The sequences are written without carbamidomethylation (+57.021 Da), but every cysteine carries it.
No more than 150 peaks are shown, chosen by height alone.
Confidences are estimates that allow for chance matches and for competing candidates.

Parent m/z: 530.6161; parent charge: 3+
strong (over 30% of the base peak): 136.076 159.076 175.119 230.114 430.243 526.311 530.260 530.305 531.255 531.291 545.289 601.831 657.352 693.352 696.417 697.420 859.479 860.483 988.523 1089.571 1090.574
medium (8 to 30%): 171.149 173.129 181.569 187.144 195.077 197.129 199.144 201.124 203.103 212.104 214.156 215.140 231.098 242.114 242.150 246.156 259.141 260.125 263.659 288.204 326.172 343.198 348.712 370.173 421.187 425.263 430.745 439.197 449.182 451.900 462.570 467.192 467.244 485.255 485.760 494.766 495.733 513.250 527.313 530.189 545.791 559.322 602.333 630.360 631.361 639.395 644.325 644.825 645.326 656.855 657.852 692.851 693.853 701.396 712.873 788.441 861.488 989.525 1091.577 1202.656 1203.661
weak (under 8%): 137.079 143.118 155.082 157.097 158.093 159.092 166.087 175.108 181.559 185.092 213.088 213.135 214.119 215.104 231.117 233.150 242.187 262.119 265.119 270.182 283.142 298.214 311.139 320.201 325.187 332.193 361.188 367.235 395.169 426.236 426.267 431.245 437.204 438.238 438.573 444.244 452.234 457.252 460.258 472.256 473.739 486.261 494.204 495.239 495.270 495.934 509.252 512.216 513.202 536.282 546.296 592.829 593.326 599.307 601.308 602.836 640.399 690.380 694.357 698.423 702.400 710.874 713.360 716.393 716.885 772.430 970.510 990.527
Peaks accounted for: 175.119 (y1 +R); 288.204 (y2 +L); 425.263 (y3 +H); 213.135 (y3++); 526.311 (y4 +T); 263.659 (y4++); 639.395 (y5 +L); 320.201 (y5++); 696.417 (y6 +G); 348.712 (y6++); 859.479 (y7 +Y); 430.243 (y7++); 988.523 (y8 +E); 494.766 (y8++); 1089.571 (y9 +T); 545.289 (y9++); 1202.656 (y10 +L); 601.831 (y10++); 444.244 (y11+++ +Q); 159.076 (b2 +SA); 260.125 (b3 +T); 158.093 (y1-NH3); 970.510 (y8-H2O); 485.760 (y8-H2O++); 536.282 (y9-H2O++); 592.829 (y10-H2O++); 656.855 (y11-H2O++); 657.352 (y11-NH3++); 242.114 (b3-H2O); 370.173 (b4-H2O); 187.144 (internal LT-CO); 197.129 (internal LT-H2O); 203.103 (internal TE-CO); 212.104 (internal TQ-H2O); 213.088 (internal TE-H2O); 214.156 (internal QL-CO); 215.140 (internal LT); 230.114 (internal TQ); 231.098 (internal TE); 242.150 (internal QL); 325.187 (internal TQL-H2O); 343.198 (internal TQL); 136.076 (immonium Y); 137.079 (immonium Y M+1); 231.117 (internal TQ M+1); 426.267 (y3 M+1); 430.745 (y7++ M+1); 431.245 (y7++ M+2); 486.261 (y8-H2O++ M+1); 495.270 (y8++ M+1); 527.313 (y4 M+1); 545.791 (y9++ M+1); 546.296 (y9++ M+2); 593.326 (y10-H2O++ M+1); 602.333 (y10++ M+1); 602.836 (y10++ M+2); 640.399 (y5 M+1); 657.852 (y11-NH3++ M+1); 697.420 (y6 M+1); 698.423 (y6 M+2); 860.483 (y7 M+1); 861.488 (y7 M+2); 989.525 (y8 M+1); 990.527 (y8 M+2); 1090.574 (y9 M+1); 1091.577 (y9 M+2); 1203.661 (y10 M+1)
Top candidate: SATQLTEYGLTHLR
Conf.: secure
Mods: none
Cleavages seen: 12 of 13
Stretches of unproven order: S1-A2

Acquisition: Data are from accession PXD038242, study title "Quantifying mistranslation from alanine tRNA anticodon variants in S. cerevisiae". The sample analysed here came from Saccharomyces cerevisiae. The sample: material: cells; medium: medium lacking leucine and uracil. The sample was digested using trypsin. Fragment spectra were generated by HCD and measured on Orbitrap Eclipse.